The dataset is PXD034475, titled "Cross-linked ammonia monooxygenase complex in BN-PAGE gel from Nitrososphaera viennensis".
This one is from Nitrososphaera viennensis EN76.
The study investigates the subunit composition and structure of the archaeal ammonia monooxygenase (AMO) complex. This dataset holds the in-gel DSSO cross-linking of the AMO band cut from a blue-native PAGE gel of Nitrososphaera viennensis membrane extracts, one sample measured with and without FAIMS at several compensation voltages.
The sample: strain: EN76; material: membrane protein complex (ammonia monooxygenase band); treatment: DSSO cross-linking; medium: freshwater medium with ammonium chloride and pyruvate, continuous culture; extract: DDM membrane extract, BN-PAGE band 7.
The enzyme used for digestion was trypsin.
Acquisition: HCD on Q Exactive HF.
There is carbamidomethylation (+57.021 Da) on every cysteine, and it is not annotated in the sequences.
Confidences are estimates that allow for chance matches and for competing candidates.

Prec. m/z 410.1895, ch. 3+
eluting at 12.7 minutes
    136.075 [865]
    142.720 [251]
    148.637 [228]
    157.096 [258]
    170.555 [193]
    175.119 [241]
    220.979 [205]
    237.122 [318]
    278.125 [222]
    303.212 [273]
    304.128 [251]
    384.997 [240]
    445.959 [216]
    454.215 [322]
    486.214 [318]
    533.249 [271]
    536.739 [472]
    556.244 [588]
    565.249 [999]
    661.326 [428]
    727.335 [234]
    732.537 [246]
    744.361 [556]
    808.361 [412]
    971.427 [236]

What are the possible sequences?
VGTYM(ox)NDEKR (prob. 99%)

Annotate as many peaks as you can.
- y1+, 175.12
- y2+, 303.21
- y5+, 661.33
- y6+, 808.36
- y7+, 971.43
- y7++, 486.21
- y8++, 536.74
- y9++, 565.25
- b2+, 157.10
- y6-CH4SO+, 744.36
- y7-CH4SO++, 454.22
- y9-CH4SO++, 533.25
- y9-H2O++, 556.24
- imm Y, 136.08

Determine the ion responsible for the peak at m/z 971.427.
m/z 971.427, ion y7+, the last 7 residues (YMNDEKR), charge 1+.